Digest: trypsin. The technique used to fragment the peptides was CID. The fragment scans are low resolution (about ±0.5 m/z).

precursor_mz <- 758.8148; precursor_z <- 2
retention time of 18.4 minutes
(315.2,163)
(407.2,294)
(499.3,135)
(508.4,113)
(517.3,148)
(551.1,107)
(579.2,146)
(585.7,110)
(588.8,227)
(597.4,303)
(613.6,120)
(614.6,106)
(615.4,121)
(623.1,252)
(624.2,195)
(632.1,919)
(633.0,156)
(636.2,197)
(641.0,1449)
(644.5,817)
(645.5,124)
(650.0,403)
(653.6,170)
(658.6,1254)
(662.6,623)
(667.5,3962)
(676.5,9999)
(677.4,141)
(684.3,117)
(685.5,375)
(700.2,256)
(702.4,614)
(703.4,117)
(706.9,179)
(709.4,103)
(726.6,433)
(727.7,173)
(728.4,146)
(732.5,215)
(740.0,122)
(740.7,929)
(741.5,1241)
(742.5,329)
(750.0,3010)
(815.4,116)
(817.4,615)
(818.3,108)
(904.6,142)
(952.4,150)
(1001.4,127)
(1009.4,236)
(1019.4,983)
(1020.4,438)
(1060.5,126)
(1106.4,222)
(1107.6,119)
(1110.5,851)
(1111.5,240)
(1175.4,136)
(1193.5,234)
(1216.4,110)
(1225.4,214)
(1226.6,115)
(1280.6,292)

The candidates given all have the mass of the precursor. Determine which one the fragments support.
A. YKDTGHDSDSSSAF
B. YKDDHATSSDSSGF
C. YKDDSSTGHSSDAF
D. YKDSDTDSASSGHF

The answer is A.

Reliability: almost certain, 99%
Peak labels: {"407.2": "b(3)", "597.4": "b(11)++", "641.0": "b(12)++", "667.5": "b(13)-H2O++", "676.5": "b(13)++", "685.5": "b(6)-NH3", "700.2": "y(7)", "702.4": "b(6)", "703.4": "b(6) 13C", "750.0": "prec-H2O++", "817.4": "b(7)", "818.3": "b(7) 13C", "1009.4": "y(10)", "1019.4": "b(9)", "1020.4": "b(9) 13C", "1106.4": "b(10)", "1107.6": "b(10) 13C", "1110.5": "y(11)", "1111.5": "y(11) 13C", "1193.5": "b(11)", "1225.4": "y(12)", "1226.6": "y(12) 13C", "1280.6": "b(12)"}